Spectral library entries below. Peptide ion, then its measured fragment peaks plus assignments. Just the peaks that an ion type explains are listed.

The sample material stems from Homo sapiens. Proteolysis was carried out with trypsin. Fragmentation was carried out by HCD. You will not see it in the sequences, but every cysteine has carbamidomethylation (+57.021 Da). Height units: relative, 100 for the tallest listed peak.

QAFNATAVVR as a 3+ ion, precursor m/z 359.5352
120.082 46 F immonium
143.119 7 internal AV-28
145.098 8 internal AT-28
155.082 18 internal AT-18
158.093 5 y1-17
171.114 8 internal AV
172.109 6 a2
173.093 5 internal AT
175.120 32 y1
182.093 9 b2-18
183.077 5 b2-17
191.119 8 internal AF-28
200.104 8 b2
219.114 4 internal AF
226.120 4 internal ATA-18
244.130 2 internal ATA
257.162 16 y2-17
262.120 13 internal FN
274.189 37 y2
329.164 7 b3-18
330.147 6 b3-17
333.157 6 internal AFN
347.175 8 b3
356.232 2 y3-17
373.258 51 y3
443.207 16 b4-18
444.296 100 y4
461.217 15 b4
514.245 10 b5-18
515.229 17 b5-17
532.254 6 b5
545.345 21 y5
598.370 5 y6-18
615.291 2 b6-18
712.412 8 y7-18
713.405 4 y7-17
Posterior probability: 0.99